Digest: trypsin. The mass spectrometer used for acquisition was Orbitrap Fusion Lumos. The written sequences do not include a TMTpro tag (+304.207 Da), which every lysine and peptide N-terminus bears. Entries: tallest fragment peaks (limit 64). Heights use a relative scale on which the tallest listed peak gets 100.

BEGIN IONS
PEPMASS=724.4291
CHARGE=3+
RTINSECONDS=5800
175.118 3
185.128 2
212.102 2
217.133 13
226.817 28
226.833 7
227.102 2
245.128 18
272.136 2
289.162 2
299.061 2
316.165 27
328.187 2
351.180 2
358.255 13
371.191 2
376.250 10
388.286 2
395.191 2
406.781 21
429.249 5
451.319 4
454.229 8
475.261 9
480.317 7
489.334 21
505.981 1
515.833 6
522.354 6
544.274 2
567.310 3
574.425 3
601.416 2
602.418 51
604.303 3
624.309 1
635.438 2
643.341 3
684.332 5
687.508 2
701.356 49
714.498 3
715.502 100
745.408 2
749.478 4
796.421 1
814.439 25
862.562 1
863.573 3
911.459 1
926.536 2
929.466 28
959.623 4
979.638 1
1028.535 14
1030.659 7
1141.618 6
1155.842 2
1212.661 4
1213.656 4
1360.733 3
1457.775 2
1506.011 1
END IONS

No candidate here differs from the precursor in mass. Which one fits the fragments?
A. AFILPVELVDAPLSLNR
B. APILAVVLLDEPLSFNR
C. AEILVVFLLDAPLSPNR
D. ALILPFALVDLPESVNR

Option: D; peptide: ALILPFALVDLPESVNR.

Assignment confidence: 99%
Fragment matches: y1+ (175.118) | AL internal (185.128) | PF-CO internal (217.133) | PE internal (227.102) | PF internal (245.128) | y2-NH3+ (272.136) | y2+ (289.162) | PFA internal (316.165) | LVD internal (328.187) | y6++ (351.180) | b1+ (376.250) | LPFA internal (429.249) | y4+ (475.261) | b2+ (489.334) | a3+ (574.425) | b3+ (602.418) | y5+ (604.303) | PFALVD internal (643.341) | y6-NH3+ (684.332) | a4+ (687.508) | y6+ (701.356) | b4+ (715.502) | y7+ (814.439) | y8-H2O+ (911.459) | y8+ (929.466) | b6+ (959.623) | y9+ (1028.535) | b7+ (1030.659) | y10+ (1141.618) | y11+ (1212.661) | y11+ isotope (1213.656)